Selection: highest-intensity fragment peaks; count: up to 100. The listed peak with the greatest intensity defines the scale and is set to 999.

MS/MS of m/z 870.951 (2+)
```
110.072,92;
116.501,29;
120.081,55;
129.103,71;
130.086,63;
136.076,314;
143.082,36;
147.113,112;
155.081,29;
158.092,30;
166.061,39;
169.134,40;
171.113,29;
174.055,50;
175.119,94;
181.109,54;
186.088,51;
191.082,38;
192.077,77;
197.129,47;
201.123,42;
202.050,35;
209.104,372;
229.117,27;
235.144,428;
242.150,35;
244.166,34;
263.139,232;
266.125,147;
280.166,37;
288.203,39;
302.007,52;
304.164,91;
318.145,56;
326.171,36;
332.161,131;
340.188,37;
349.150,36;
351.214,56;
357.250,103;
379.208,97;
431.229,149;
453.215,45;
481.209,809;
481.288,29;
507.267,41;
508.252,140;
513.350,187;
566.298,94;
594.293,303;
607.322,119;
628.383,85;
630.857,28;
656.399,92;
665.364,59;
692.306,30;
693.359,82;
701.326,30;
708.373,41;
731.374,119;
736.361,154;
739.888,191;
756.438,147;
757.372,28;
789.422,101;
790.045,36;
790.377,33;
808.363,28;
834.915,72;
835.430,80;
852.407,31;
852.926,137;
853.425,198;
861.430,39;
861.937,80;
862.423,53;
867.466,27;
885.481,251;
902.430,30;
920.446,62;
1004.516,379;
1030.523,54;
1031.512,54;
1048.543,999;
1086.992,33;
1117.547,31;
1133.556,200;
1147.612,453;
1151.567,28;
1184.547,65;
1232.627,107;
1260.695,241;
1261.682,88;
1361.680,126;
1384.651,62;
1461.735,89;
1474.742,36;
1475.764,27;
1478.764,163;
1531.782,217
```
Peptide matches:
- YVW(+31.99)LVYEQDRPLK, probability 90%
PTMs: dioxidation on W3
Chemical formula: C82H121N19O23
Calculated monoisotopic mass: 1739.8883 Da
Bonds covered: 11 of 12
Protein match: Phosphatidylethanolamine-binding protein 1 (PEBP1, P30086)
Protein positions: 120-132
Peak annotations:
ion	m/z
y1	147.113
y3	357.250
y4	513.350
y5	628.383
y6	756.438
y7	885.481
y8	1048.543
y9	1147.612
y10	1260.695
y10 2+	630.857
y11	1478.764
y11 2+	739.888
y12 2+	789.422
b2	263.139
b3	481.209
b4	594.293
b5	693.359
b10	1384.651
y1-H2O	129.103
y1-NH3	130.086
y7-H2O	867.466
y8-H2O	1030.523
y8-NH3	1031.512
y11-NH3	1461.735
y11-NH3 2+	731.374
a2	235.144
a3	453.215
a4	566.298
a5	665.364
internal-W(+31.99)L-CO	304.164
internal-VW(+31.99)	318.145
internal-W(+31.99)L	332.161
internal-VW(+31.99)L	431.229
immonium Y	136.076

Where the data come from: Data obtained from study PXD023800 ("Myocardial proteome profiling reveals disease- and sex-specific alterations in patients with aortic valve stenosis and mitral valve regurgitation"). The specimen is from Homo sapiens. Sample details: run type: pooled QC; method: Q Exactive HF-X, label-free data-dependent acquisition, unfractionated. Digestion of the proteins employed trypsin. Method used for fragmentation: HCD.